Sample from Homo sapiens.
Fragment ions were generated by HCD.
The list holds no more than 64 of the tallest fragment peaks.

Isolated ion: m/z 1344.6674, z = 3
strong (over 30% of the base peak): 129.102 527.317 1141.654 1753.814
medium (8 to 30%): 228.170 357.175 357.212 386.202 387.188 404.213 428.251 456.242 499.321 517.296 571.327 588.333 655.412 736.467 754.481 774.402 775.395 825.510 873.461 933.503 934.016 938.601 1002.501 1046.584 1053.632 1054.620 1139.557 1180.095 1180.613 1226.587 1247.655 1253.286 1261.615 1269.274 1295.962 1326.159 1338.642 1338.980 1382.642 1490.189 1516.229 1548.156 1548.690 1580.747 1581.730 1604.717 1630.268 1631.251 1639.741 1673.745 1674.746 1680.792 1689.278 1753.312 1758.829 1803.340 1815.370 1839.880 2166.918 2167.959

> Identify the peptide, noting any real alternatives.
VKEAVKVAIDAGYRHIDC[Carbamidomethyl]AYVYQNEHEVGEAIQEK (confidence 99%)

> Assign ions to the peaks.
129.102 y1-H2O
228.170 b2
357.175 internal IDAG
357.212 b3
386.202 y3-H2O
387.188 y3-NH3
404.213 y3
428.251 b4
499.321 a5
517.296 y4
527.317 b5
588.333 y5
655.412 b6
736.467 b7-H2O
754.481 b7
774.402 y7
825.510 b8
873.461 y8
933.503 b17++
938.601 b9
1002.501 y9
1053.632 b10
1139.557 y10
1180.095 b21++
1338.642 precursor-H2O+++
1338.980 precursor-NH3+++
1382.642 y12
1490.189 y25++
1631.251 y28-NH3++
1639.741 y28++
1673.745 y14
1674.746 y14 13C
1680.792 y29-NH3++
1689.278 y29++
1753.312 y30++
1753.814 y30++ 13C

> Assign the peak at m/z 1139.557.
You are looking at y10 at m/z 1139.557, which corresponds to the last 10 residues (HEVGEAIQEK), charge 1+.